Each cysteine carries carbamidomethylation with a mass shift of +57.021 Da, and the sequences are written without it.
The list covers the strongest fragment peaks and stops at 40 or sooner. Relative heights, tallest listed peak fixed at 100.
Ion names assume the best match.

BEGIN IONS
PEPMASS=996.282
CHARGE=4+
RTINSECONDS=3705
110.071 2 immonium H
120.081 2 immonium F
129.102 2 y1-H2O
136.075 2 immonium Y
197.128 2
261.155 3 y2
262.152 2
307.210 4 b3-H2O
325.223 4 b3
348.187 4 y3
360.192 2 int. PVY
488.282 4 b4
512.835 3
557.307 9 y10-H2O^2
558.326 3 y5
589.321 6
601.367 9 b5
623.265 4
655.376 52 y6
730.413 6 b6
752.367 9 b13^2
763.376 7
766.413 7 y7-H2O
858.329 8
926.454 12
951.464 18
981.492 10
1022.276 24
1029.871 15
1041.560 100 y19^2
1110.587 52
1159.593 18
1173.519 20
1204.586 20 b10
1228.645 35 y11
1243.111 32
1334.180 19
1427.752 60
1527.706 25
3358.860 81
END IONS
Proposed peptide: KPVYIEISCNIADLFHPSFVRPAVPFSIEPPLSNK
Certainty: 90%
Protein: pyruvate decarboxylase (PPAR00522_LOCUS19080, A0A7S0VED7) | Stretches of unproven order: K1-V3, I7-N10, I11-D13, L14-H16, P17-V24, P25-E29, P31-L32, N34-K35

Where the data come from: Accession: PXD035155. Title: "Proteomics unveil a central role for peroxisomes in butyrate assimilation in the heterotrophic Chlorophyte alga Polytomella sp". Taxon: Polytomella sp. SAG 198.80. Sample details: strain: SAG 198.80; material: cells; medium: HBP medium with butyrate (1 gC/L); time: exponential growth phase. Proteins were subjected to digestion with trypsin. Data were collected on Q Exactive HF.